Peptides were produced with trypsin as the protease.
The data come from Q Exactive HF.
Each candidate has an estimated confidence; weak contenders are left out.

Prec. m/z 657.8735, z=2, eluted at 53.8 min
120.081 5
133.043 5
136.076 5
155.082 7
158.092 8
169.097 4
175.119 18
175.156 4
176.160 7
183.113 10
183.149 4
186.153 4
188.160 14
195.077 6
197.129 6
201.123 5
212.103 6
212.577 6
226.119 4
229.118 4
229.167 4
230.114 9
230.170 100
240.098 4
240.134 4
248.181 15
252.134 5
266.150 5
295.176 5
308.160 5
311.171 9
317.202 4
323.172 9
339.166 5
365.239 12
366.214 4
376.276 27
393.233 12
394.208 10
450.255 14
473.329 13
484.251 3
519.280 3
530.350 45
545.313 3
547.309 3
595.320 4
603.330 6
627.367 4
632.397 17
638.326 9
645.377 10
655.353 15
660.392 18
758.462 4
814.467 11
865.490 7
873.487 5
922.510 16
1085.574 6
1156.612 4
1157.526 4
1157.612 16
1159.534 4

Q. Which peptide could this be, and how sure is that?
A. [TMT6plex]-YGPLPGPAASR
Chance of being right: 99%
Alternatives: none

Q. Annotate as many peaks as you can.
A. 175.119 y1 | 655.353 y7 | 865.490 y9 | 922.510 y10 | 393.233 b1 | 450.255 b2 | 547.309 b3 | 660.392 b4 | 814.467 b6 | 158.092 y1-NH3 | 484.251 y5-NH3 | 638.326 y7-NH3 | 365.239 a1 | 632.397 a4 | 212.103 internal-AAS-H2O | 226.119 internal-GPA | 230.114 internal-AAS | 240.134 internal-PAA | 252.134 internal-PGP | 323.172 internal-PGPA | 394.208 internal-PGPAA | 136.076 imm(Y) | 230.170 intact tag

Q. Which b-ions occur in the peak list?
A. b1, b2, b3, b4 and b6.